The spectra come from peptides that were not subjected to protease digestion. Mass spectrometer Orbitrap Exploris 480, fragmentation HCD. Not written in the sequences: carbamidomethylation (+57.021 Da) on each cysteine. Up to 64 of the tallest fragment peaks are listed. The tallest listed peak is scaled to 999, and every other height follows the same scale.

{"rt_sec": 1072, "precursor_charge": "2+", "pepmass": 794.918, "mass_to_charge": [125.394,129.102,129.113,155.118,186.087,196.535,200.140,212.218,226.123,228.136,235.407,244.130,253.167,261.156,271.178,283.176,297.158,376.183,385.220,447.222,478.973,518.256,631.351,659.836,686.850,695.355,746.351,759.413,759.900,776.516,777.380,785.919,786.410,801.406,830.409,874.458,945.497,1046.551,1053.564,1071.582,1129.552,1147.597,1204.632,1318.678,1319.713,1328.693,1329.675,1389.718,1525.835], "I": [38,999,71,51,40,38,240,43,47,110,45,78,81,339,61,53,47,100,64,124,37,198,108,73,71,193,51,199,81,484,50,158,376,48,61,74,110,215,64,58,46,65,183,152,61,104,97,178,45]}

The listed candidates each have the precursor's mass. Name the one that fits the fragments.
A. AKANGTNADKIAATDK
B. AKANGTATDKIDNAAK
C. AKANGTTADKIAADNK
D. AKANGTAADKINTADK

Candidate C. In terms of matched b and y ions, the counts are 11 for A, 16 for B, 21 for C and 11 for D.

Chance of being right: 0.99
Explained peaks: y2 at 261.156; y3 at 376.183; y4 at 447.222; y5 at 518.256; y6 at 631.351; y8 at 874.458; y9 at 945.497; y10 at 1046.551; y11 at 1147.597; y12 at 1204.632; y13 at 1318.678; y13 2+ at 659.836; y14 at 1389.718; y14 2+ at 695.355; y15 2+ at 759.413; b2 at 200.140; b3 at 271.178; b4 at 385.220; b9 at 830.409; b11 at 1071.582; b14 at 1328.693; y1-H2O at 129.102; y2-NH3 at 244.130; y14-NH3 2+ at 686.850; b3-H2O at 253.167; b11-H2O at 1053.564; p-H2O 2+ at 785.919; p-NH3 2+ at 786.410; int AN at 186.087